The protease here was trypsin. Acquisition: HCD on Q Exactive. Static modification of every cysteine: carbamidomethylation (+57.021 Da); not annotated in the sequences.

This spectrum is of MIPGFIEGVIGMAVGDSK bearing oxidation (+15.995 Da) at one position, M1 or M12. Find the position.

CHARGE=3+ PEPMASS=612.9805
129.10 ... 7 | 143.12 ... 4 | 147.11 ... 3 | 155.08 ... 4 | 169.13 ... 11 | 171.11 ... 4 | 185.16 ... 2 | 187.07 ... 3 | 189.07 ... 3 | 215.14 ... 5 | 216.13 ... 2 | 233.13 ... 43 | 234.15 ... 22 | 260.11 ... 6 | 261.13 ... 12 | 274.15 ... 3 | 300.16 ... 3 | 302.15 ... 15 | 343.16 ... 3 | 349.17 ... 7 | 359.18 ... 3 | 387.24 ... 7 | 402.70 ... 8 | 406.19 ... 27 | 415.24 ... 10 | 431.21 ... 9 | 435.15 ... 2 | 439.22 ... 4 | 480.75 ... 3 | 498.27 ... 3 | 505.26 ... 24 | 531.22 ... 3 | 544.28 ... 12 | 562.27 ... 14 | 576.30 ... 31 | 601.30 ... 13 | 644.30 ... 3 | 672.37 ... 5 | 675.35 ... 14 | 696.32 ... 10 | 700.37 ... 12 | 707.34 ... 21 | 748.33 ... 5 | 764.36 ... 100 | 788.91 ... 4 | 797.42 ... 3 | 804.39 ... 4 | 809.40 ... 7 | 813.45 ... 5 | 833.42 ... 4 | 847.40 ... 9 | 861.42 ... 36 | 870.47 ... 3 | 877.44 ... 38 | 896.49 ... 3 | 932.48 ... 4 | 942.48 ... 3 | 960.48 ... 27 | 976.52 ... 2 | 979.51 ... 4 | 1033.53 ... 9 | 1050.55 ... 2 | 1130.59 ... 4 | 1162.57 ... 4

A modification at M1 accounts for y8 at 764.36, b8 at 861.42 and y9 at 877.44, whereas one at M12 does not. M[+15.9949]IPGFIEGVIGMAVGDSK, with M1 as the site.

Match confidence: 99%
Annotation: [(764.36, "y8"), (233.13, "a2"), (877.44, "y9"), (861.42, "b8"), (576.30, "y6"), (960.48, "b9"), (406.19, "y4"), (505.26, "y5"), (234.15, "y2"), (707.34, "y7"), (302.15, "int PGF"), (562.27, "b5"), (675.35, "b6"), (601.30, "int PGFIEG"), (261.13, "b2"), (544.28, "int PGFIE"), (415.24, "int IPGF"), (1033.53, "y11"), (129.10, "y1-18"), (349.17, "y3"), (260.11, "int GMA"), (439.22, "y9^2"), (1130.59, "b11"), (1162.57, "y12"), (788.91, "y16^2"), (155.08, "int PG"), (804.39, "b7"), (171.11, "int IG"), (833.42, "a8"), (143.12, "int IG-28"), (147.11, "y1"), (498.27, "b5-64"), (189.07, "int GM"), (797.42, "b8-64"), (896.49, "b9-64"), (359.18, "int GMAV"), (187.07, "int EG"), (300.16, "int IEG"), (942.48, "b9-18"), (343.16, "int AVGD"), (976.52, "y10"), (216.13, "y2-18")]
Probable co-eluting peptide: EIFGDDIAGLISDAFEK [z=3] - y6 696.32, y7 809.40, y9 979.51, y10 1050.55